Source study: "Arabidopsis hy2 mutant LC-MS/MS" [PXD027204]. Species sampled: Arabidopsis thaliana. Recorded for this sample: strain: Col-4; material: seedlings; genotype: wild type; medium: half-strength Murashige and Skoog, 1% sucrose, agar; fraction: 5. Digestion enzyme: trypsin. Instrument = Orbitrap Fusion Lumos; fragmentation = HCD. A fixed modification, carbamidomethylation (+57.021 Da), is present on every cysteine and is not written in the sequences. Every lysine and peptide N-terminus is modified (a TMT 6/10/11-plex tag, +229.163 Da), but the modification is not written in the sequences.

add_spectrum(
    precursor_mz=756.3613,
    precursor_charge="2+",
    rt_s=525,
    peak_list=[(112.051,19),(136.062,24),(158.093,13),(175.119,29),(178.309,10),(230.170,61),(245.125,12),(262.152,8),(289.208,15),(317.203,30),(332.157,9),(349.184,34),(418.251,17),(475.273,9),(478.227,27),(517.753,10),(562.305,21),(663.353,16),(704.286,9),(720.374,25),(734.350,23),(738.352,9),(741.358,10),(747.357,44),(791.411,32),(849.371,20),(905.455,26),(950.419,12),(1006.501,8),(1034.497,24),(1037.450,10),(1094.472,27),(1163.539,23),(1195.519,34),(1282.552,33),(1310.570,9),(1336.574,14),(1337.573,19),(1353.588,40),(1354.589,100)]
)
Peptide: STGSTGANEESSR
Certainty: 0.99
Modifications: only the fixed ones; Theoretical neutral mass: 1510.7062 Da; Precursor error: +1.2 ppm; Intensity explained: 65%; Bonds covered: 12 of 12; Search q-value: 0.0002; Observed mass: 1510.708 Da
Fragment annotation:
* 158.093 = y1-NH3
* 175.119 = y1
* 230.170 = cleaved tag
* 245.125 = y2-NH3
* 262.152 = y2
* 289.208 = a1
* 317.203 = b1
* 332.157 = y3-NH3
* 349.184 = y3
* 418.251 = b2
* 475.273 = b3
* 478.227 = y4
* 562.305 = b4
* 663.353 = b5
* 704.286 = y6-NH3
* 720.374 = b6
* 747.357 = parent-H2O(2+)
* 791.411 = b7
* 849.371 = y8
* 905.455 = b8
* 950.419 = y9
* 1006.501 = a9
* 1034.497 = b9
* 1037.450 = y10
* 1094.472 = y11
* 1163.539 = b10
* 1195.519 = y12